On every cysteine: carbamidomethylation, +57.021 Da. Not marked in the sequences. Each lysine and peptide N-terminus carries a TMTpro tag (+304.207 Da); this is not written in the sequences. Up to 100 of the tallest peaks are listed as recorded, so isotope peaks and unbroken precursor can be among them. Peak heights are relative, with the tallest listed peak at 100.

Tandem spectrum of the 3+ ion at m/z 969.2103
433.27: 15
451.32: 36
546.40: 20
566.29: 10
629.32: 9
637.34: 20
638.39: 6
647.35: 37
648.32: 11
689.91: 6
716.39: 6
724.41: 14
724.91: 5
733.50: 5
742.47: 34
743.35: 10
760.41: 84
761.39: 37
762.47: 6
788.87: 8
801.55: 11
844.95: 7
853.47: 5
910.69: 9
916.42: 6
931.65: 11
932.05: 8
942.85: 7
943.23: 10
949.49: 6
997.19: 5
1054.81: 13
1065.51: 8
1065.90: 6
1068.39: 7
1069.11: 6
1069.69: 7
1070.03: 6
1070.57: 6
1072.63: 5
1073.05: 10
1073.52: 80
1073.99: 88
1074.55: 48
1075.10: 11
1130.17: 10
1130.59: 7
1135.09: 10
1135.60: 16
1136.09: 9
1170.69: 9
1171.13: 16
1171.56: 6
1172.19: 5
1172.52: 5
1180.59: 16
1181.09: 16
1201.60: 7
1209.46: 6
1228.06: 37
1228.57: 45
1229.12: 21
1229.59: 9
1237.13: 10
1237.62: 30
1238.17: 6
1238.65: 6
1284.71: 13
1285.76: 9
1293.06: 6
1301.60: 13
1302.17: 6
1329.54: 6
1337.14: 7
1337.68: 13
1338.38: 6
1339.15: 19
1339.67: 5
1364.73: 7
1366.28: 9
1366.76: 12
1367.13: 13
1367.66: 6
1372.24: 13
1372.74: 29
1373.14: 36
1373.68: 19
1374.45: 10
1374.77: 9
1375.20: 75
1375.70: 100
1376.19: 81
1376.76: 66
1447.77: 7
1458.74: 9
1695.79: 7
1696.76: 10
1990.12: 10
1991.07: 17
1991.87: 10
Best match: QITIPSQEQEYSQKAN(+0.98)K (confidence 0.98)
Elemental formula: C109[13C]21H212N26[15N]6O41 | Intensity explained: 37% | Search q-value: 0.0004 | Observed mass: 2904.609 Da
Peak annotations: 433.27: b1, 451.32: y1, 546.40: b2, 566.29: y2, 629.32: b3-H2O, 637.34: y3, 638.39: y3 isotope, 647.35: b3, 648.32: b3 isotope, 724.41: y7²⁺, 742.47: b4-H2O, 743.35: b4-H2O isotope, 760.41: b4, 761.39: b4 isotope, 788.87: y8²⁺, 853.47: y9²⁺, 1069.69: y4, 1072.63: b7, 1073.99: y13²⁺, 1130.17: y14²⁺, 1135.60: b14²⁺, 1171.13: b15²⁺, 1180.59: y15²⁺, 1201.60: b8, 1228.57: b16²⁺, 1237.62: y16²⁺, 1284.71: y6, 1285.76: y6 isotope, 1447.77: y7, 1458.74: b10

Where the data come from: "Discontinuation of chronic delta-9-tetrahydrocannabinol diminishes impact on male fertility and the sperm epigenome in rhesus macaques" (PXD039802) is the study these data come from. Source species: Macaca mulatta. Sample details: run type: fraction series; material: seminal fluid; mixed conditions: pre-THC, moderate THC, heavy THC and post-discontinuation samples plus pooled reference. The sample was digested using trypsin. Measured on Orbitrap Fusion. Low-resolution MS/MS; allow 0.5 m/z on fragment masses.